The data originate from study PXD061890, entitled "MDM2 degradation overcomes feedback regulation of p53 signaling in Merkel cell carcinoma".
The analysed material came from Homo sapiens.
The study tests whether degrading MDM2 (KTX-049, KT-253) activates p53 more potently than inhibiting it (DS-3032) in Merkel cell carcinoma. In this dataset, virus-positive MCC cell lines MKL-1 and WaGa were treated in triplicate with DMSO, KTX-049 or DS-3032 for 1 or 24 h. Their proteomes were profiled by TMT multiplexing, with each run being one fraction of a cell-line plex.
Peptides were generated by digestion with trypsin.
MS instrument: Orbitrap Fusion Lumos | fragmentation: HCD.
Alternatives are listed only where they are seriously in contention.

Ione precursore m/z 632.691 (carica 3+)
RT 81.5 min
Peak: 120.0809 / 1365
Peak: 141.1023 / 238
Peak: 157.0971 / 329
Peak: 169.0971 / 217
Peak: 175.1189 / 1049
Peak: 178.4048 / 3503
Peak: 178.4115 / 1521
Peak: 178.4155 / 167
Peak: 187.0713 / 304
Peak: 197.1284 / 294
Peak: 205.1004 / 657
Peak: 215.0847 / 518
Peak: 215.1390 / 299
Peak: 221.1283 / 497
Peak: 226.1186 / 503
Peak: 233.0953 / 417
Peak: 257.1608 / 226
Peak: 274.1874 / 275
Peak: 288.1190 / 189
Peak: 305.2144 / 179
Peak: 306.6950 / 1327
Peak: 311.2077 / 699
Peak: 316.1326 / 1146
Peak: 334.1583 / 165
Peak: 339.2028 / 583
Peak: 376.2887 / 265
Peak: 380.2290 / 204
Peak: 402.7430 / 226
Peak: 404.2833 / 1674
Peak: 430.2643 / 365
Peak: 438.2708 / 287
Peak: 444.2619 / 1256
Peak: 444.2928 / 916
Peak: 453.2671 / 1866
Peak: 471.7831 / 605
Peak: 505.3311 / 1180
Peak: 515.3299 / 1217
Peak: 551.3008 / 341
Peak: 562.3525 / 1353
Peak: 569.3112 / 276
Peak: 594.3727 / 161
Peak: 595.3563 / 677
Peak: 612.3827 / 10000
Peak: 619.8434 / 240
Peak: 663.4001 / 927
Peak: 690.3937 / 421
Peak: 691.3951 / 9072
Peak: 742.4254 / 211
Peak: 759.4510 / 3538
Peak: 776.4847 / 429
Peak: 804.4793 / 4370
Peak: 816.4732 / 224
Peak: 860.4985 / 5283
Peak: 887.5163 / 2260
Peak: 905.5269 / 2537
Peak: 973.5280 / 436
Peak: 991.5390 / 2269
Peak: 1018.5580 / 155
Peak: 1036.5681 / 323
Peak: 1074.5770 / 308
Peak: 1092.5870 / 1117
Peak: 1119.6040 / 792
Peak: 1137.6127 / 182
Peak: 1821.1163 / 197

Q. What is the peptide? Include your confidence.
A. [TMTpro]-VTGELTMTFPAGIVR
Confidence in the match: 0.99

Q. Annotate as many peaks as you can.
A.
y6 612.38
b4 691.40
y8 860.50
b5 804.48
y7 759.45
b6 905.53
y9 991.54
b6-H2O 887.52
b1 404.28
F immonium 120.08
b3 562.35
y6 2+ 306.70
y5 515.33
b2 505.33
y10 1092.59
y1 175.12
a4 663.40
y4 444.29
b8-H2O 1119.60
y6-NH3 595.36
int TM-CO 205.10
int PAGI 339.20
int TM-H2O 215.08
int PAG 226.12
y9-H2O 973.53
a5 776.48
int TM 233.10
b7 1036.57
y10-H2O 1074.58
int GE 187.07
int LT 215.14
int LT-H2O 197.13
int PAGIV 438.27
y2 274.19
a1 376.29
int PA-CO 141.10
y2-NH3 257.16
int PA 169.10
y7-NH3 742.43
y7 2+ 380.23
int TGE 288.12
b8 1137.61
intact tag 305.21
b7-H2O 1018.56

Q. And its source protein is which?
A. F-BAR domain only protein 1 (FCHO1, O14526), residues 651 to 665.

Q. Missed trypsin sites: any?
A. None.

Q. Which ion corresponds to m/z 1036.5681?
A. The ion b7 gives the peak at m/z 1036.5681; it corresponds to the first 7 residues (VTGELTM), charge 1+.